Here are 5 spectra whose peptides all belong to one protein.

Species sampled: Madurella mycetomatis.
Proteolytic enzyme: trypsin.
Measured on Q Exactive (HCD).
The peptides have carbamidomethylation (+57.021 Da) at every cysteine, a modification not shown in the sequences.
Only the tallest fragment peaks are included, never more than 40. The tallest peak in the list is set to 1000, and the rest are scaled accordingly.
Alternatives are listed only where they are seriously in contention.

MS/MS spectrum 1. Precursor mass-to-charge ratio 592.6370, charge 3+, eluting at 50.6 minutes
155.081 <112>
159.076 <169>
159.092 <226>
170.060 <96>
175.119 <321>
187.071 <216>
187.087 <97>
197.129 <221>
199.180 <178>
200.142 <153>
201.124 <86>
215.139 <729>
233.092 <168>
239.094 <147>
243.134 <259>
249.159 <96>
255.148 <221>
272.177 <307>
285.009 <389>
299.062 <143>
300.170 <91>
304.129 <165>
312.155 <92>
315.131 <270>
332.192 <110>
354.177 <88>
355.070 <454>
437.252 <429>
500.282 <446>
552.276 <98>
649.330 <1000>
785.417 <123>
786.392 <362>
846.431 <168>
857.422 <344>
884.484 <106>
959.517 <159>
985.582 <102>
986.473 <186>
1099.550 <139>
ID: ELIYSALEAHPDVYR (0.99)
Assignments:
mz,ion
175.119,y1 +R
437.252,y3 +VY
552.276,y4 +D
649.330,y5 +P
786.392,y6 +H
857.422,y7 +A
986.473,y8 +E
1099.550,y9 +L
243.134,b2 +EL
215.139,a2
159.076,int. SA
312.155,int. PDV

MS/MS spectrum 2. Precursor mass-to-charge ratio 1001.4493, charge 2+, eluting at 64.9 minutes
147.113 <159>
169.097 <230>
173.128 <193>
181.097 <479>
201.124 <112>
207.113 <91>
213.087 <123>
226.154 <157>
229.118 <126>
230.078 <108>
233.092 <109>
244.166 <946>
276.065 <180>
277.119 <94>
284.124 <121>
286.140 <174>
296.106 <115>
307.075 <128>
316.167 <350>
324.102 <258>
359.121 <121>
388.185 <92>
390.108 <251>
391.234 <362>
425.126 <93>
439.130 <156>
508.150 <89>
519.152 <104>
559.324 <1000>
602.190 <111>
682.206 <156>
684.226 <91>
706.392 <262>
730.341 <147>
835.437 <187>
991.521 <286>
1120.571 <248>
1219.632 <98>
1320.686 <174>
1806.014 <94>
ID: YCDNETVEGVEFPAFPK (0.99)
Assignments:
mz,ion
147.113,y1 +K
244.166,y2 +P
391.234,y3 +F
559.324,y5 +PA
706.392,y6 +F
835.437,y7 +E
991.521,y9 +GV
1120.571,y10 +E
1219.632,y11 +V
1320.686,y12 +T
324.102,b2 +YC
439.130,b3 +D
682.206,b5 +NE
226.154,y2-18
296.106,a2
169.097,int. PA
173.128,int. TV-28
201.124,int. TV
229.118,int. VE
230.078,int. DN
276.065,int. CD
277.119,int. EF
286.140,int. VEG
316.167,int. FPA
359.121,int. DNE
390.108,int. CDN
519.152,int. CDNE

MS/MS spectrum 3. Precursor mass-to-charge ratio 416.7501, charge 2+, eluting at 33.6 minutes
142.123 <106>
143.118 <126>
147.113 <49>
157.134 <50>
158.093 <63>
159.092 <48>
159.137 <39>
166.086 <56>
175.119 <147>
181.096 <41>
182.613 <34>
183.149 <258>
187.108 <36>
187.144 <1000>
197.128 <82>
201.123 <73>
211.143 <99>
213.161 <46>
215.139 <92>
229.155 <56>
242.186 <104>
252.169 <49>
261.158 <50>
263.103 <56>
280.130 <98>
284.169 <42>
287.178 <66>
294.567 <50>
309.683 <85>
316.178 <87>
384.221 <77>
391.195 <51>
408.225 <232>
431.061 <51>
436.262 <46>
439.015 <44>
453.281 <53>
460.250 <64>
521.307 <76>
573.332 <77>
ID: TIPIKNF (0.95)
Assignments:
mz,ion
166.086,y1 +F
280.130,y2 +N
408.225,y3 +K
521.307,y4 +I
261.158,y4^2+
309.683,y5^2+ +P
215.139,b2 +TI
263.103,y2-17
391.195,y3-17
197.128,b2-18
187.144,a2
183.149,int. IP-28
211.143,int. IP
242.186,int. IK
453.281,int. PIKN

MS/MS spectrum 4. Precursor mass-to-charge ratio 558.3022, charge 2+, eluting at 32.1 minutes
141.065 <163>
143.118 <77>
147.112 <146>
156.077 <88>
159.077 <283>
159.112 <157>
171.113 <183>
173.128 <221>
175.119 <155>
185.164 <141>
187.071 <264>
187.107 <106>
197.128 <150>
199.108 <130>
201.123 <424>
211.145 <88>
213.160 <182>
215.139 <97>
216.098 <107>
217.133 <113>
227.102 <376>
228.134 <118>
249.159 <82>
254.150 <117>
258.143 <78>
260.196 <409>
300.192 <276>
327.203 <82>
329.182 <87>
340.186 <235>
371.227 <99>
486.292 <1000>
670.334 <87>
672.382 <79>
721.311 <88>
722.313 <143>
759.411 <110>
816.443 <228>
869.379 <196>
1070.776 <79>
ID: GEIGSSVPELK (0.99)
Assignments:
mz,ion
147.112,y1 +K
260.196,y2 +L
486.292,y4 +PE
816.443,y8
187.071,b2 +GE
371.227,y3-18
159.077,a2
258.143,int. IGS
340.186,int. PEL

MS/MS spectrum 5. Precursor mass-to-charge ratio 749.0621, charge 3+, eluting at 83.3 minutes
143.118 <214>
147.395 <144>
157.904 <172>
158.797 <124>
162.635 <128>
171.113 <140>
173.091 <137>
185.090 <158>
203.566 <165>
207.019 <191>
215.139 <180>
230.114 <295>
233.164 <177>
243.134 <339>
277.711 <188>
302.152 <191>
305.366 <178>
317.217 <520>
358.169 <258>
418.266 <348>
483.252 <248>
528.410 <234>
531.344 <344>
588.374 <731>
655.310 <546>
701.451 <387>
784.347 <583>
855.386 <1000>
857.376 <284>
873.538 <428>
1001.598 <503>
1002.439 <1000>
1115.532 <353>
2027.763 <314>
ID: KGGDPAEEAFLEGATALGLTGLK (0.99)
Assignments:
mz,ion
317.217,y3 +GLK
418.266,y4 +T
531.344,y5 +L
588.374,y6 +G
701.451,y7 +L
873.538,y9 +TA
1001.598,y11 +GA
358.169,b4
655.310,b7 +PAE
784.347,b8 +E
855.386,b9 +A
1002.439,b10 +F
1115.532,b11 +L
143.118,int. LG-28
171.113,int. LG
173.091,int. AT
215.139,int. LT
230.114,int. GAT
243.134,int. LE

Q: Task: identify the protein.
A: phosphoserine transaminase (MMYC01_208577, A0A175W2P4).

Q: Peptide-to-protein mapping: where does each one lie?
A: GEIGSSVPELK (100-110), YCDNETVEGVEFPAFPK (177-193), TIPIKNF (216-222), ELIYSALEAHPDVYR (321-335), KGGDPAEEAFLEGATALGLTGLK (353-375).

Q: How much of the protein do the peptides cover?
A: 18% coverage, from 73 of 413 residues.